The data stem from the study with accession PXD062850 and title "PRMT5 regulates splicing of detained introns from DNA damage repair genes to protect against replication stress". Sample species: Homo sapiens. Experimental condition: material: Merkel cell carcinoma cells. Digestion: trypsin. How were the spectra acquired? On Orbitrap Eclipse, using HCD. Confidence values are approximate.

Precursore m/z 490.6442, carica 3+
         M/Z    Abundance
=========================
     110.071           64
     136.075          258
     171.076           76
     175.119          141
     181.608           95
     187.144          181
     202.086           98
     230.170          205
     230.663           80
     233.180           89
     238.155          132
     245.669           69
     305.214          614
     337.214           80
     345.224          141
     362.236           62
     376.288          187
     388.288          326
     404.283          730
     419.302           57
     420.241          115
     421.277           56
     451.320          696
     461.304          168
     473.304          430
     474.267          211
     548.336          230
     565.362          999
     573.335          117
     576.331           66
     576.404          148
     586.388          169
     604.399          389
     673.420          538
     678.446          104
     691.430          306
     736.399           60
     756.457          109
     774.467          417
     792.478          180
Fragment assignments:
- whole tag, 305.21
- a1, 376.29
- b1, 404.28
- y1, 451.32
- b2-H2O, 473.30
- y2-NH3, 548.34
- y2, 565.36
- a3, 576.40
- b3-H2O, 586.39
- b3, 604.40
- b4-H2O, 673.42
- y3, 678.45
- b4, 691.43
- b5-H2O, 774.47
- b5, 792.48
Proposed peptide: [TMTpro]-VSISTLNK[TMTpro]
Match probability: 99%
Theoretical neutral mass: 1468.9110 Da
Precursor mass error: -0.2 ppm
Backbone bonds with an ion: 6 of 7
Precursor neutral mass: 1468.911 Da